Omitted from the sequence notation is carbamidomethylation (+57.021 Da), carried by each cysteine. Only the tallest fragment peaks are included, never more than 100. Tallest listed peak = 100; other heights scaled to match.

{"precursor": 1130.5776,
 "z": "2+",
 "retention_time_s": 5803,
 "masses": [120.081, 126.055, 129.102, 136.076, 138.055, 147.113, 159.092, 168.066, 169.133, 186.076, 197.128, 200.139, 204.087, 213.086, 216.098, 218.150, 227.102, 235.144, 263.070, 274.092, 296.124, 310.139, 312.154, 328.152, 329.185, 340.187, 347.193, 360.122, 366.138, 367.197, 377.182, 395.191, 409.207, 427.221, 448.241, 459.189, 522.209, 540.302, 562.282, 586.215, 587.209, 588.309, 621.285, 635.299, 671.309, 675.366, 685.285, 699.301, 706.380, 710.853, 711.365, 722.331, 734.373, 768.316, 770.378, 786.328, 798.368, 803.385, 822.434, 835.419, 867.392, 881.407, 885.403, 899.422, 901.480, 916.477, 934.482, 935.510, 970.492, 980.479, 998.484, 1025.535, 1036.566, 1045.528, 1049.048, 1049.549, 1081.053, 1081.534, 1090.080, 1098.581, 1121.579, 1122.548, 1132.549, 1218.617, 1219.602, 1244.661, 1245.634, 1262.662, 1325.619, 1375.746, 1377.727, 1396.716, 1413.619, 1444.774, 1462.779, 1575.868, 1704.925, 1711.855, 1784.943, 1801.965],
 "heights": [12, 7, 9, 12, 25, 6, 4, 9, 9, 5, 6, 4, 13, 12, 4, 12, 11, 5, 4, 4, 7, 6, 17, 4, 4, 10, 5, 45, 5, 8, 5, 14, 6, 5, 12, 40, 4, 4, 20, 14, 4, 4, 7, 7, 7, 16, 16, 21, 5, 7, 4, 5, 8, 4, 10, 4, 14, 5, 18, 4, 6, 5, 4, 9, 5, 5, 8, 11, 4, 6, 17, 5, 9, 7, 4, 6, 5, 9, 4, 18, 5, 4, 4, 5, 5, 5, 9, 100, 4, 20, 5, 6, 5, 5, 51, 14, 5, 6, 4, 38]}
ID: VPDM[Oxidation]PEISLPETLFLNTEAK - confident
Modified residues: oxidation on M4; Molecular formula: C101H162N22O34S; Bonds covered: 16 of 19; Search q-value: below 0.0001; Protein match: Vitellogenin domain-containing protein (apobb.1, A0A8C4GX89); Position in protein: 1218-1237; Taxon: Dicentrarchus labrax; Neutral mass: 2259.141 Da; Stretches of unproven order: V1-P2, P5-E6, P10-E11
Peak labels: 120.081 [imm F], 129.102 [y1-H2O], 147.113 [y1], 169.133 [a2], 197.128 [b2], 200.139 [y2-H2O], 213.086 [int PD], 216.098 [int NT], 218.150 [y2], 227.102 [int PE], 263.070 [int DM[Oxidation]], 310.139 [int PET-H2O], 312.154 [b3], 328.152 [int PET], 329.185 [y3-H2O], 340.187 [int PEI], 347.193 [y3], 360.122 [int PDM[Oxidation]], 395.191 [b4-CH4SO], 427.221 [int PEIS], 448.241 [y4], 459.189 [b4], 540.302 [int PEISL], 562.282 [y5], 586.215 [int PDM[Oxidation]PE], 621.285 [b6-CH4SO], 675.366 [y6], 685.285 [b6], 699.301 [int PDM[Oxidation]PEI], 734.373 [b7-CH4SO], 770.378 [a7], 798.368 [b7], 822.434 [y7], 867.392 [b8-H2O], 885.403 [b8], 901.480 [y16^2], 934.482 [b9-CH4SO], 935.510 [y8], 970.492 [a9], 980.479 [b9-H2O], 998.484 [b9], 1036.566 [y9], 1098.581 [parent-CH4SO^2], 1121.579 [parent-H2O^2], 1244.661 [y11-H2O], 1245.634 [y11-NH3], 1262.662 [y11], 1325.619 [b12], 1375.746 [y12], 1444.774 [y13-H2O], 1462.779 [y13], 1575.868 [y14], 1784.943 [y16-NH3], 1801.965 [y16]

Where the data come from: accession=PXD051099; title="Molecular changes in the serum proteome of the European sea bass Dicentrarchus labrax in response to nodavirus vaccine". Species sampled: Dicentrarchus labrax. Recorded for this sample: material: blood serum. The proteins had been digested by trypsin. These spectra were measured on Orbitrap Exploris 480.